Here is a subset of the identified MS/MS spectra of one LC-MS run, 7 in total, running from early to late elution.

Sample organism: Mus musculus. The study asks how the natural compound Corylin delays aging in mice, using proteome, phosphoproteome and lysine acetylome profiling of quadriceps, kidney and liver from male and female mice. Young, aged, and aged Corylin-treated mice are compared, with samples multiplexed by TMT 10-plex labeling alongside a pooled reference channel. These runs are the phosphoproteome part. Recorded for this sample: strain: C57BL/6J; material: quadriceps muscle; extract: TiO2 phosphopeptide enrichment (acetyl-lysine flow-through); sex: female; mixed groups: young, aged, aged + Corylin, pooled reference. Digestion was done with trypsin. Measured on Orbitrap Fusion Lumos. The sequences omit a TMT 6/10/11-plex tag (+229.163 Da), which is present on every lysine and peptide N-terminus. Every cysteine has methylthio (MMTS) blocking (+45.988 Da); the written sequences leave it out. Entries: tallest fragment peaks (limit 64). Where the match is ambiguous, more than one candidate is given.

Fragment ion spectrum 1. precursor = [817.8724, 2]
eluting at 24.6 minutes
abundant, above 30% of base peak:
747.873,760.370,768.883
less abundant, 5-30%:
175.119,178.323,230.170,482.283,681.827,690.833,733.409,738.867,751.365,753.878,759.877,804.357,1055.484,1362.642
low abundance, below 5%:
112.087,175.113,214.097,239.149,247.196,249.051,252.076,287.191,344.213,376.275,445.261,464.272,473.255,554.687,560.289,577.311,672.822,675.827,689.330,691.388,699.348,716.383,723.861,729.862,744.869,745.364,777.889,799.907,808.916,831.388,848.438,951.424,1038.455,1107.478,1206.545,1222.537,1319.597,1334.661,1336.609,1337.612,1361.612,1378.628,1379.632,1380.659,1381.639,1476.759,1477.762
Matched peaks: 112.087 Imm-R-NH3, 175.119 y1, 230.170 intact tag, 287.191 b1, 344.213 b2, 445.261 a3, 473.255 b3, 560.289 b4, 681.827 b11-H3PO4++, 689.330 b5, 733.409 y6-H3PO4, 768.883 prec-H3PO4++, 804.357 b6, 831.388 y6, 848.438 y7-H3PO4, 951.424 b7, 1038.455 b8, 1107.478 b9-H3PO4, 1206.545 b10-H3PO4, 1362.642 b11-H3PO4
Interpretation: GGESEDFSS(+79.97)VRR (0.95)
Formula: C61[13C]4H105N19[15N]O27P; Calculated mass: 1633.7300 Da; Error: +0.1 ppm

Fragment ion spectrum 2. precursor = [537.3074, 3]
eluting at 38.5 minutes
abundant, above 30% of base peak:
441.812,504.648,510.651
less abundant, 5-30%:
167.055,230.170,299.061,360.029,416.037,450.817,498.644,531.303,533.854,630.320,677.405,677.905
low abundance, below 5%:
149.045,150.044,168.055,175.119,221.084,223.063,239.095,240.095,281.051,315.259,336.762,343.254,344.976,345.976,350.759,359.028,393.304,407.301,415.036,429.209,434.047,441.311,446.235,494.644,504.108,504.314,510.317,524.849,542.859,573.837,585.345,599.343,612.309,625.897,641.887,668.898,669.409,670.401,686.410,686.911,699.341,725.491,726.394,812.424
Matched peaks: 175.119 y1, 230.170 intact tag, 315.259 a1, 343.254 b1, 350.759 b2++, 407.301 b3++, 429.209 y4-NH3, 441.812 b4-H3PO4++, 446.235 y4, 504.648 prec-H3PO4+++, 531.303 prec-H2O+++, 533.854 b6-H3PO4++, 573.837 b6-H2O++, 585.345 y9-H3PO4++, 612.309 y6-H2O, 625.897 b8-H3PO4++, 630.320 y6, 669.409 b9-H3PO4++, 699.341 y7-H3PO4, 812.424 y8-H3PO4
Interpretation: LKLS(+79.97)PSPSSR (0.99)
Formula: C62[13C]8H123N16[15N]2O22P; Calculated mass: 1608.9006 Da; Error: -0.1 ppm

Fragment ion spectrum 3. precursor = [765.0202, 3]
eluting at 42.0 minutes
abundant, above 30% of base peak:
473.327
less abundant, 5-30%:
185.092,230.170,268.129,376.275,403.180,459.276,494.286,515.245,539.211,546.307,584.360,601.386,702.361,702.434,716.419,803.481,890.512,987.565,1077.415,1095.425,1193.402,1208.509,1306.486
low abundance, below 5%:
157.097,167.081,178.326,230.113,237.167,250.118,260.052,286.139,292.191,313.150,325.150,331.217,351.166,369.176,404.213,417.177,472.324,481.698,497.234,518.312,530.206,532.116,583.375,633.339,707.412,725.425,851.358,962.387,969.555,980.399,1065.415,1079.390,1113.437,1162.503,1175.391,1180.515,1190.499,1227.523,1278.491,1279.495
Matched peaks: 157.097 int(PS-CO), 167.081 int(PS-H2O), 185.092 int(PS), 230.113 int(TQ), 230.170 intact tag, 237.167 y2++, 268.129 int(PST-H2O), 286.139 int(PST), 331.217 b1, 376.275 y1, 459.276 b2, 473.327 y2, 494.286 y7++, 515.245 int(PSTTQ), 518.312 a3, 546.307 b3, 583.375 y3-H2O, 584.360 y3-NH3, 601.386 y3, 633.339 b4, 702.361 b5-H3PO4, 702.434 y4, 803.481 y5, 851.358 b6-H3PO4, 890.512 y6, 969.555 y7-H2O, 980.399 b7-H3PO4, 987.565 y7, 1095.425 b8-H3PO4, 1175.391 b8-H2O, 1193.402 b8, 1208.509 b9-H3PO4, 1278.491 a9, 1279.495 a9 isotope, 1306.486 b9
Interpretation: TQSSS(+79.97)CEDLPSTTQPK (0.95)
Formula: C85[13C]8H156N21[15N]2O37PS2; Calculated mass: 2292.0421 Da; Error: -1.4 ppm

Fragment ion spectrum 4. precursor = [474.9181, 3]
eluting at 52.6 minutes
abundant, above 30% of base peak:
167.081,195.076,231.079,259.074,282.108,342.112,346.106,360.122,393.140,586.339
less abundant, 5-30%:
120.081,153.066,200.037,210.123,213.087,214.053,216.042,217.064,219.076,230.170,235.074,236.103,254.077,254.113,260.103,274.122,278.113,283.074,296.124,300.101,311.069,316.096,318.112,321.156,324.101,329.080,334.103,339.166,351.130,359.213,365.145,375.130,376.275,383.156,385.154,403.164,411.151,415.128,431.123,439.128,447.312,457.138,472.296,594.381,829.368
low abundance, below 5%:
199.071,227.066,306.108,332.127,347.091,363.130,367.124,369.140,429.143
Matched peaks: 120.081 Imm-F, 216.042 Imm-Y(ph), 230.170 intact tag, 359.213 b1, 376.275 y1, 447.312 y2, 472.296 b2, 586.339 b3, 594.381 y3, 829.368 b4
Interpretation: ELNY(+79.97)FAK (0.90)
Formula: C58[13C]8H102N11[15N]2O19P; Calculated mass: 1421.7362 Da; Error: -2.6 ppm

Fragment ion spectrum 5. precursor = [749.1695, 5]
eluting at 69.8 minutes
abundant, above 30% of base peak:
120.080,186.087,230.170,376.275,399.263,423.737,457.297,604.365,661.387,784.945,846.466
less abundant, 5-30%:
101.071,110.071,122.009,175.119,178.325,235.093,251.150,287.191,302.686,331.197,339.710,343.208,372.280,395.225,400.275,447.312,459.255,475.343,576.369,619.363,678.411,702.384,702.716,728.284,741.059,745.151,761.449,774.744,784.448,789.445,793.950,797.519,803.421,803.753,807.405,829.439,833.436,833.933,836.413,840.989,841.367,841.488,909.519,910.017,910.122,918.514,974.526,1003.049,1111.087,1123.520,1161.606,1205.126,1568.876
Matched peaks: 101.071 Imm-Q, 110.071 Imm-H, 120.080 Imm-F, 175.119 y1, 186.087 int(GQ), 230.170 intact tag, 251.150 int(HL), 287.191 b1, 343.208 y3, 372.280 a2, 399.263 y5++, 400.275 b2, 457.297 b3, 576.369 a4, 604.365 b4, 661.387 b5, 761.449 a6, 784.448 y12-H3PO4++, 784.945 y12-H3PO4++ isotope, 789.445 b6, 797.519 y5, 829.439 b7-NH3, 833.436 y12++, 833.933 y12++ isotope, 840.989 y13-H3PO4++, 841.488 y13-H3PO4++ isotope, 846.466 b7, 909.519 y14-H3PO4++, 974.526 b9, 1123.520 b10
Interpretation: GIGFGQGAGCLSTDTGEHLGLQFQQS(+79.97)PKPAR (0.99)
Formula: C153[13C]8H256N43[15N]2O51PS2; Calculated mass: 3740.8210 Da; Error: -2.6 ppm

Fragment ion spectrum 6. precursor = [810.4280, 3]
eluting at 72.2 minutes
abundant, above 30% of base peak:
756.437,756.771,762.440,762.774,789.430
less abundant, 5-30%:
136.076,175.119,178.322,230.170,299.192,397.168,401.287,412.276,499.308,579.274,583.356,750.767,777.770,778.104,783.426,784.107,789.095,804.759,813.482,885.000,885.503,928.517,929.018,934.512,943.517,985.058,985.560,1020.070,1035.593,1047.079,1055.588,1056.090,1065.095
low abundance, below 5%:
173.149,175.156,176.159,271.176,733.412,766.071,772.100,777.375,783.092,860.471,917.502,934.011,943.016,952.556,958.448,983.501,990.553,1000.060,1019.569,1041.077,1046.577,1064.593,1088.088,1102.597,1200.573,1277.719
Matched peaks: 136.076 Imm-Y, 175.119 y1, 230.170 intact tag, 271.176 y2-NH3, 397.168 b1, 401.287 y3, 412.276 b2-H3PO4, 499.308 b3-H3PO4, 579.274 b3-H2O, 777.375 b5-H2O, 777.770 prec-H3PO4+++, 789.095 prec-CH4SO+++, 804.759 prec-NH3+++, 813.482 y7, 860.471 b6-H3PO4, 952.556 y8-NH3, 958.448 b6, 1102.597 b8-H3PO4, 1200.573 b8
Interpretation: S(+79.97)LSPTYIELM(+15.99)RPVSELIR (0.90)
Formula: C102[13C]4H179N25[15N]O34PS; Calculated mass: 2428.2640 Da; Error: -0.7 ppm

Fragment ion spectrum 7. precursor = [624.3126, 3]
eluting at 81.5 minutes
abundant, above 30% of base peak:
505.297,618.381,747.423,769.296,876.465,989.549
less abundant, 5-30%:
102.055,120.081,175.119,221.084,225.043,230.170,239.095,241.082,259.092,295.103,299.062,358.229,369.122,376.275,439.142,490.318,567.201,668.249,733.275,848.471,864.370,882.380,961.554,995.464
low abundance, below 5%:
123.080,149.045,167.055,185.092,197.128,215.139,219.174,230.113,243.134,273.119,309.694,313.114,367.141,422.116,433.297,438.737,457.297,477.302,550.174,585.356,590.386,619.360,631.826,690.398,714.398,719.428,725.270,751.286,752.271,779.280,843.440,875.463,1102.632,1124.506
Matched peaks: 102.055 Imm-E, 120.081 Imm-F, 175.119 y1, 197.128 int(LT-H2O), 215.139 int(LT), 230.113 int(TQ), 230.170 intact tag, 241.082 int(EE-H2O), 243.134 int(LE), 259.092 int(EE), 273.119 y2-NH3, 358.229 b1, 422.116 y3-NH3, 439.142 y3, 477.302 a2, 505.297 b2, 550.174 y4-NH3, 567.201 y4, 590.386 a3, 618.381 b3, 668.249 y5, 719.428 a4, 747.423 b4, 751.286 y6-H2O, 752.271 y6-NH3, 769.296 y6, 848.471 a5, 864.370 y7-H2O, 876.465 b5, 882.380 y7, 961.554 a6, 989.549 b6, 995.464 y8, 1102.632 b7, 1124.506 y9
Interpretation: QFLEELLTTQCDR (0.99)
Formula: C77[13C]4H132N19[15N]O26S2; Calculated mass: 1869.9168 Da; Error: -0.4 ppm